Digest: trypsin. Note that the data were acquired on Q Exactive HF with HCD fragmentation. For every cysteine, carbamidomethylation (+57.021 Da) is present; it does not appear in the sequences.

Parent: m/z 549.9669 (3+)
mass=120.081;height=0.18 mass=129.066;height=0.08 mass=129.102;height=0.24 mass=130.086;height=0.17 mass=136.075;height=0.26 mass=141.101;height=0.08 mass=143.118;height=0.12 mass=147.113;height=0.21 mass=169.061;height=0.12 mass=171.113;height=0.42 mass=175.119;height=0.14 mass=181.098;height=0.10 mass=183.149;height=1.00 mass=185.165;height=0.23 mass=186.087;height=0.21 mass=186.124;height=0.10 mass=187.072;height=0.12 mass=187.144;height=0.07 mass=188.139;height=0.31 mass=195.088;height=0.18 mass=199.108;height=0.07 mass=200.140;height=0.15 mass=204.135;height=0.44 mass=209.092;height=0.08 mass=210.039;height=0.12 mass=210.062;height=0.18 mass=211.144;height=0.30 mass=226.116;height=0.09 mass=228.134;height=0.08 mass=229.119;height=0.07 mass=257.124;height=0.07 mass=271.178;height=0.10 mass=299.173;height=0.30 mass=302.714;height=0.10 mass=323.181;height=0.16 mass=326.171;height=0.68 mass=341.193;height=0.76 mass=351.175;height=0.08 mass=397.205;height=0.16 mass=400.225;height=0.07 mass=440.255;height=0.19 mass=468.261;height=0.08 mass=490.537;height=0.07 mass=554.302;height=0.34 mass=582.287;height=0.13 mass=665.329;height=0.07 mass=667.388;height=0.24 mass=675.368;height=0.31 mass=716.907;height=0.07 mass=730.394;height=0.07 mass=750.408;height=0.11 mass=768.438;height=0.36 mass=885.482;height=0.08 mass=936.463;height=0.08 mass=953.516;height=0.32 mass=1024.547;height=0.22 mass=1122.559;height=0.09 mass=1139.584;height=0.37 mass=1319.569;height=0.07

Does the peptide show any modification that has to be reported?
Nope.

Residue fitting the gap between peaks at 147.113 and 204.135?
Observed difference: 57.022. Matching residue: glycine (G). Residue mass: 57.021.

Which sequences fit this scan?
LGQPLDAGQTLNVHGK
Chance of being right: 99%

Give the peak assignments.
internal PL-CO at 183.149, y3 at 341.193, internal PLD at 326.171, y2 at 204.135, b2 at 171.113, y11 at 1139.584, y7 at 768.438, y5 at 554.302, y9 at 953.516, y13 2+ at 675.368, b3 at 299.173, internal PL at 211.144, y1-H2O at 129.102, y6 at 667.388, y10 at 1024.547, y1 at 147.113, internal GQ at 186.087, y4 at 440.255, internal HG at 195.088, y1-NH3 at 130.086, internal PLDA at 397.205, y3-H2O at 323.181, internal LN-CO at 200.140, internal PLDAGQ at 582.287, a2 at 143.118, internal DA at 187.072, a3 at 271.178, y2-H2O at 186.124, y11-NH3 at 1122.559, internal LN at 228.134, internal NVH at 351.175, internal AG at 129.066, y9-H2O 2+ at 468.261, internal AGQ at 257.124, internal LD at 229.119, y14-H2O 2+ at 730.394

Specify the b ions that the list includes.
b2 and b3.

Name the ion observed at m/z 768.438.
The peak at m/z 768.438 is assigned to y7, which represents the last 7 residues (TLNVHGK), charge 1+.

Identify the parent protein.
Galectin (lec-4, Q18625, Caenorhabditis elegans), residues 18 to 33.

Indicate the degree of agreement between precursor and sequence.
Calculated m/z: 549.9653; error: +2.9 ppm.